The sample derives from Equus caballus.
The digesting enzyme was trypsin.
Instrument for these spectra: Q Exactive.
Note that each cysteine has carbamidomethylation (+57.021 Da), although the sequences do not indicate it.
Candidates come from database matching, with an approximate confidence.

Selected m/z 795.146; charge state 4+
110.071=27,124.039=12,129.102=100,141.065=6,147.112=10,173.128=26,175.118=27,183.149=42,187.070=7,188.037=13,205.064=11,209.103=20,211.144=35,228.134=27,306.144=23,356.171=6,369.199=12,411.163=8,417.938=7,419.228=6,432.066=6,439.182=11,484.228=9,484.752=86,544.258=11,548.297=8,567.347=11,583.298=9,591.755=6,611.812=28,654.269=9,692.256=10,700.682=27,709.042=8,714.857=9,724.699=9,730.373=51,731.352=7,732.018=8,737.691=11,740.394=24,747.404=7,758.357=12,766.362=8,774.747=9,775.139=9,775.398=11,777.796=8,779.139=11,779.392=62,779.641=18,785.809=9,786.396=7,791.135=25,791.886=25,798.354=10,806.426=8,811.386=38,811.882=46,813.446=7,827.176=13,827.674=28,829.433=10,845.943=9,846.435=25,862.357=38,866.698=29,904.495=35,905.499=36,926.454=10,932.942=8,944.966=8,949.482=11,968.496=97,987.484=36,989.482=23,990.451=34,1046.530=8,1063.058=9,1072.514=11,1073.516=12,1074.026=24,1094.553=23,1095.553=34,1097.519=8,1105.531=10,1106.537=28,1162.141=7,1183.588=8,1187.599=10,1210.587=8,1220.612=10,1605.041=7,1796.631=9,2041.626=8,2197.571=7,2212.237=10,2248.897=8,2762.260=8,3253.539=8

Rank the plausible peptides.
GM(ox)EDKDGLKPIIDKPPEDSQPLEM(ox)LGHR
P(correct): 99%

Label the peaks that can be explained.
175.118 = y1 | 369.199 = y3 | 758.357 = y6 | 968.496 = y8 | 484.752 = y8^2 | 1183.588 = y10 | 811.386 = y14^2 | 932.942 = y16^2 | 989.482 = y17^2 | 1094.553 = y19^2 | 829.433 = y22^3 | 205.064 = b2 | 692.256 = b6 | 862.357 = b8 | 990.451 = b9 | 544.258 = b10^2 | 714.857 = b13^2 | 1105.531 = b20^2 | 1210.587 = b22^2 | 904.495 = y8-CH4SO | 583.298 = y10-H2O^2 | 141.065 = b2-CH4SO | 926.454 = b9-CH4SO | 779.139 = precursor-CH4SO^4 | 439.182 = internal-PPED | 567.347 = internal-PIIDK | 654.269 = internal-PPEDSQ | 110.071 = immonium H | 811.882 = y14^2 13C | 905.499 = y8-CH4SO 13C

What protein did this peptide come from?
Inter-alpha-trypsin inhibitor heavy chain H1 (ITIH1, A0A9L0S1S1), residues 612 to 639.

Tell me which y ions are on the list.
y1, y3, y6, y8, y10, y14, y16, y17, y19 and y22.

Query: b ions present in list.
b2, b6, b8, b9, b10, b13, b20 and b22.